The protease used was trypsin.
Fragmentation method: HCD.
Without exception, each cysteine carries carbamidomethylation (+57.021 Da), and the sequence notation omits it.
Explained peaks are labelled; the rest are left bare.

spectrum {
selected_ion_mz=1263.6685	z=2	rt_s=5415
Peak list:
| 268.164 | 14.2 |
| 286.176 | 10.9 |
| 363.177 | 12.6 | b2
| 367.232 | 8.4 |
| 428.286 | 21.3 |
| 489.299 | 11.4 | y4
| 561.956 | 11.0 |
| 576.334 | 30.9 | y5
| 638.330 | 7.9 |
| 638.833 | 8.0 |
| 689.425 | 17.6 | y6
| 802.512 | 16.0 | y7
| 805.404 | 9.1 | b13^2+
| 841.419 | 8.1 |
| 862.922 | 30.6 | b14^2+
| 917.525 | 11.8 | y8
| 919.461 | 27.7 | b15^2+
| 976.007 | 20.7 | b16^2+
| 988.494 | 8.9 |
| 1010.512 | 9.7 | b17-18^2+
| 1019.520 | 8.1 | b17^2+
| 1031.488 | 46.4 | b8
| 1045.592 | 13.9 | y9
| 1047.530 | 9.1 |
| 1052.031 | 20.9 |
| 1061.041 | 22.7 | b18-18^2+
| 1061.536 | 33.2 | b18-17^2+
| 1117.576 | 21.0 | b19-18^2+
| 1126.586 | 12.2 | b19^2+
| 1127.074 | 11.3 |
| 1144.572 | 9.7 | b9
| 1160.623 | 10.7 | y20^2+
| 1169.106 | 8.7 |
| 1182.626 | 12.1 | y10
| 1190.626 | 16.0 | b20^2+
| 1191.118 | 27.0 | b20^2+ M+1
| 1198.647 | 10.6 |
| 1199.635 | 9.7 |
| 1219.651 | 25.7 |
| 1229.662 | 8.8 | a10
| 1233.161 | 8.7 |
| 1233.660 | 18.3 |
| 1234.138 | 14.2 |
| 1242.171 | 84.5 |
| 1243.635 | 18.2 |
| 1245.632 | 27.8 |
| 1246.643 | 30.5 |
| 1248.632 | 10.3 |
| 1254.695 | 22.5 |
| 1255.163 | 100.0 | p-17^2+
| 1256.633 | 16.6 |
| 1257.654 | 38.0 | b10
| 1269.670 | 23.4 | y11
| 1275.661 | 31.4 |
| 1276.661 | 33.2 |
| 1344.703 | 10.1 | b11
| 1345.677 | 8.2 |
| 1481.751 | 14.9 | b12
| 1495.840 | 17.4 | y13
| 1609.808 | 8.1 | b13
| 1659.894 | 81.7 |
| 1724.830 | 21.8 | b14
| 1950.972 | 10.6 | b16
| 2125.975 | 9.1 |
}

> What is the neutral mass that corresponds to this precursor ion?
The expression (m/z − 1.00728) × 2 evaluates to 2525.322 Da.

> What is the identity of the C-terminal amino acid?
Residue: lysine (K).

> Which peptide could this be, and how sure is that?
[Carbamyl]-YRPQTLNDLISHQDILSTIQK
Confidence: very strong, 99%